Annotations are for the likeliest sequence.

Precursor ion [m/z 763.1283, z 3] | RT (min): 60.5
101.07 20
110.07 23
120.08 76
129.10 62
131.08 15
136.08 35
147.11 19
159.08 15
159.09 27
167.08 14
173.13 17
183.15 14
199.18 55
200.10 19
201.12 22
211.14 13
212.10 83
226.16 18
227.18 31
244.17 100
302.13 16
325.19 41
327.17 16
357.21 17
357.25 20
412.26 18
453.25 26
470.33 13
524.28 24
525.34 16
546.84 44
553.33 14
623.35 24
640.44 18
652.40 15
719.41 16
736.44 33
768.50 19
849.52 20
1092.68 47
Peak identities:
mz,ion
101.07,Imm-Q
129.10,y1-18
147.11,y1
199.18,a2
226.16,y2-18
227.18,b2
244.17,y2
325.19,int. LPN
357.21,int. LSGV
357.25,y3
412.26,int. IQAV
453.25,int. PNIQ
470.33,y4
524.28,int. PNIQA
546.84,y10^2+
553.33,b6-18
623.35,int. PNIQAV
640.44,y6
652.40,b7-18
768.50,y7
1092.68,y10
Interpretation: LLSGVTVAQGGVLPNIQAVLLPK
Chance of being right: 0.90
Chemical formula: C105H183N27O29
Calculated monoisotopic mass: 2286.3675 Da
Mass error: -1.9 ppm
Explained intensity: 57%
Bonds covered: 8 of 22

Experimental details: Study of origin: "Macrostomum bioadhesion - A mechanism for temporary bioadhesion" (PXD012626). Species sampled: Macrostomum lignano. Sample details: strain: DV1. Cleaved with trypsin. Mass spectrometer: Q Exactive. Fragmentation method: HCD.